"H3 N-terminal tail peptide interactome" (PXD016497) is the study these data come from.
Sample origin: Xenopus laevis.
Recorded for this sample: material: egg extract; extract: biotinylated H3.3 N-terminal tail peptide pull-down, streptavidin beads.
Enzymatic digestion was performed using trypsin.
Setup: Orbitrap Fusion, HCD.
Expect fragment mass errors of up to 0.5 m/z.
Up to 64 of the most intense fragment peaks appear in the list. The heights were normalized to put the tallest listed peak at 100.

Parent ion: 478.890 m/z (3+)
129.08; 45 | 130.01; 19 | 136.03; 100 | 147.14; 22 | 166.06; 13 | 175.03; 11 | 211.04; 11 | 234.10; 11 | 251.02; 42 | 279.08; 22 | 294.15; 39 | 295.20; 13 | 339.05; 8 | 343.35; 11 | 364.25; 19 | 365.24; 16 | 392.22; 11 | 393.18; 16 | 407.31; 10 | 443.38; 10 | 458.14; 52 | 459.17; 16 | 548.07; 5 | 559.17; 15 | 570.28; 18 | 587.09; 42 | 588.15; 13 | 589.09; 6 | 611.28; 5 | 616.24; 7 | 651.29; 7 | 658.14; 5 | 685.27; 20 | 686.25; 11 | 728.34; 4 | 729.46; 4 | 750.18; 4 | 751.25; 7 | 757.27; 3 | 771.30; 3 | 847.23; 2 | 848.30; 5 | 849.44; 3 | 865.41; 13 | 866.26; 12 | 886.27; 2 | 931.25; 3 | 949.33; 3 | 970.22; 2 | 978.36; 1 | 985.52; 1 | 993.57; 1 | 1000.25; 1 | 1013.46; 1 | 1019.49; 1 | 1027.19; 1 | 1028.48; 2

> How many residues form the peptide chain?
A total of 11 residues.

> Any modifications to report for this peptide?
No, none to report.

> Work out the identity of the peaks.
| m/z | ion |
|---|---|
| 129.08 | y1-H2O |
| 136.03 | imm. Y |
| 147.14 | y1 |
| 211.04 | b2-NH3 |
| 294.15 | y2 |
| 343.35 | y5^2+ |
| 407.31 | y3 |
| 458.14 | b4 |
| 459.17 | b4 isotope |
| 570.28 | y4 |
| 587.09 | b5 |
| 588.15 | b5 isotope |
| 685.27 | y5 |
| 686.25 | y5 isotope |
| 750.18 | b6 |
| 847.23 | b7-H2O |
| 865.41 | b7 |
| 1028.48 | b8 |

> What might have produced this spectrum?
1) ARDDEYDYLFK | 99%